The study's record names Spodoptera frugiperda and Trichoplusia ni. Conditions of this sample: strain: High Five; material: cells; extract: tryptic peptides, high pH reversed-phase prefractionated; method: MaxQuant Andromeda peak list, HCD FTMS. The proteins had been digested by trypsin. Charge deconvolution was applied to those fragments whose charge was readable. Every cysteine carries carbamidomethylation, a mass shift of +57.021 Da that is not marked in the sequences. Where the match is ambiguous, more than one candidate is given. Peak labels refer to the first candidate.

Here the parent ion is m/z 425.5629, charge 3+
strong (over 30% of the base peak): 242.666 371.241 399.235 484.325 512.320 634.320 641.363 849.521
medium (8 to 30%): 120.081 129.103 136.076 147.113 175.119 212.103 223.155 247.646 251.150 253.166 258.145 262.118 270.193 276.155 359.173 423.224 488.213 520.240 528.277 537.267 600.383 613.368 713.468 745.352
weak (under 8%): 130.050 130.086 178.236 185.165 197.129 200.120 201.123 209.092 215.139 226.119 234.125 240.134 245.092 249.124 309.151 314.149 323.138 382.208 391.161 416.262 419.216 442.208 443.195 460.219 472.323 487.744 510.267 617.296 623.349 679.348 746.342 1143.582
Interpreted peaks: Imm-F = 120.081; y1-H2O = 129.103; y1-NH3 = 130.086; y1 = 147.113; b3++ = 200.120; internal PN = 212.103; internal NF-CO = 234.125; b2-NH3 = 253.166; y2-H2O = 258.145; internal NF = 262.118; b2 = 270.193; y2 = 276.155; y5-NH3++ = 309.151; internal PNF = 359.173; a3 = 371.241; b3-NH3 = 382.208; internal NFE = 391.161; b3 = 399.235; y3 = 423.224; a4 = 484.325; internal EPNF = 488.213; b4 = 512.320; y4-NH3 = 520.240; internal REIE = 528.277; y4 = 537.267; a5 = 613.368; y5-NH3 = 617.296; b5-H2O = 623.349; y5 = 634.320; b5 = 641.363; y6-H2O = 745.352; y6-NH3 = 746.342; y9-H2O = 1143.582
Leading candidate: IREIEPNFEK (very strong)
Modifications: none; Calculated mass: 1273.6667 Da; Backbone bonds with an ion: 8 of 9; Organism: Trichoplusia ni